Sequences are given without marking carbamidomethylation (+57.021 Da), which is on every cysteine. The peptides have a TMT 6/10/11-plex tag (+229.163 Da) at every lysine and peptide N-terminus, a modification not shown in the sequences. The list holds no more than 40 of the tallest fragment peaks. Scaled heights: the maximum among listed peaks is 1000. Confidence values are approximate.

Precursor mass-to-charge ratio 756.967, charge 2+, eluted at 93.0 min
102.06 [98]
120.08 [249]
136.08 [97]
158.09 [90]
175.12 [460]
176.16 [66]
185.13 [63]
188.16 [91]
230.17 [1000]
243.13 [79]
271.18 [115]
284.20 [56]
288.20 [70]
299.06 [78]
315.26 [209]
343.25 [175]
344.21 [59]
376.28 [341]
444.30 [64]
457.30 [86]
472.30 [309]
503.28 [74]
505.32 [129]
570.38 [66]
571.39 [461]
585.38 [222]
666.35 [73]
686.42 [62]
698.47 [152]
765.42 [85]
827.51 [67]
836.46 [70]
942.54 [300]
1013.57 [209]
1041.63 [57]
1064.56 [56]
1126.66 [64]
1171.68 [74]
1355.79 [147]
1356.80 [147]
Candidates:
  IELLEDALVLR, 0.99
Modifications: only the fixed ones
Calculated mass: 1511.9126 Da
Matched intensity: 69%
Backbone bonds with an ion: 10 of 10
Measured neutral mass: 1511.919 Da
Stretches of unproven order: none
Peak labels: Imm-E at 102.06 | y1-NH3 at 158.09 | y1 at 175.12 | AL internal at 185.13 | cleaved tag at 230.17 | EL internal at 243.13 | y2-NH3 at 271.18 | ALV internal at 284.20 | y2 at 288.20 | a1 at 315.26 | b1 at 343.25 | a2 at 444.30 | b2 at 472.30 | y5 at 571.39 | b3 at 585.38 | y6 at 686.42 | b4 at 698.47 | b5 at 827.51 | b6 at 942.54 | b7 at 1013.57 | y9 at 1041.63 | b8 at 1126.66

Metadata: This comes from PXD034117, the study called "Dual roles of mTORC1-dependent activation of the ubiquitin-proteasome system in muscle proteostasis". Taxonomy: Mus musculus. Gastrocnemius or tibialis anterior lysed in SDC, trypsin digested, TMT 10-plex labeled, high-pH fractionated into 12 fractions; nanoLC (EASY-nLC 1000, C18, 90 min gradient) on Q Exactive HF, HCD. Experimental condition: material: skeletal muscle. Proteins were cut into peptides with trypsin. Acquired on Q Exactive HF.